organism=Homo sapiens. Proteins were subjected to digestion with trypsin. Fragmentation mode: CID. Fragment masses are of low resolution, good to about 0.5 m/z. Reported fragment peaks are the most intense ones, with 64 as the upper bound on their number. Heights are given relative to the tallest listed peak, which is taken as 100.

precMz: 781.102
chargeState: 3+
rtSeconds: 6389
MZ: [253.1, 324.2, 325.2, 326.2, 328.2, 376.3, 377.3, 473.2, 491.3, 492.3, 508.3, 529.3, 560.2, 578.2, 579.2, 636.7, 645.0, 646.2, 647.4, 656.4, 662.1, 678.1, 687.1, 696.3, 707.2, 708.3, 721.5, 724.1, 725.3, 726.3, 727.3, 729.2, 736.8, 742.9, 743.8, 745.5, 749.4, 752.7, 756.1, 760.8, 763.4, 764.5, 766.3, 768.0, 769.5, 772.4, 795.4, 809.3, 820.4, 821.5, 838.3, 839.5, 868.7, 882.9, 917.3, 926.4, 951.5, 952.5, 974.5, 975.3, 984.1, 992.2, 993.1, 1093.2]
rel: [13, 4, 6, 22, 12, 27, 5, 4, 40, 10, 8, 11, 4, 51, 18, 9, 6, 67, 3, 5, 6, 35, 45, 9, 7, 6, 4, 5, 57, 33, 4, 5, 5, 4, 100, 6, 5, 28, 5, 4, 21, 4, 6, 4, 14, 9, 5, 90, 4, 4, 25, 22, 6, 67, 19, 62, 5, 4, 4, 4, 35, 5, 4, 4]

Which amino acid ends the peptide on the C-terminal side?
Lysine (K).

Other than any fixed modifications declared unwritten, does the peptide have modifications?
Yes, the peptide bears a TMT 6/10/11-plex tag on the N-terminus and a TMT 6/10/11-plex tag on K16.

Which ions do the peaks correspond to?
mz,ion
376.3,y1
491.3,y2
578.2,y3
725.3,y4
838.3,y5
951.5,y6
795.4,b5
529.3,b7++
696.3,b10++
752.7,b11++
809.3,b12++
882.9,b13++
926.4,b14++
473.2,y2-H2O
560.2,y3-H2O
707.2,y4-H2O
820.4,y5-H2O
636.7,b9-H2O++ or b9-NH3++
377.3,y1 iso1
492.3,y2 iso1
579.2,y3 iso1
726.3,y4 iso1

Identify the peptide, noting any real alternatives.
[TMT6plex]-SHLLDYVMTTLLFSDK[TMT6plex], probability 0.99

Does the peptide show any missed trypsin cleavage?
Zero.

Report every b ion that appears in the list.
b5, b7, b10, b11, b12, b13 and b14.

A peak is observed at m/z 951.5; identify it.
The peak at m/z 951.5 belongs to y6, i.e. the last 6 residues (LLFSDK), charge 1+.

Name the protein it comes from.
Pachytene checkpoint protein 2 homolog (TRIP13, Q15645), residues 147 to 162.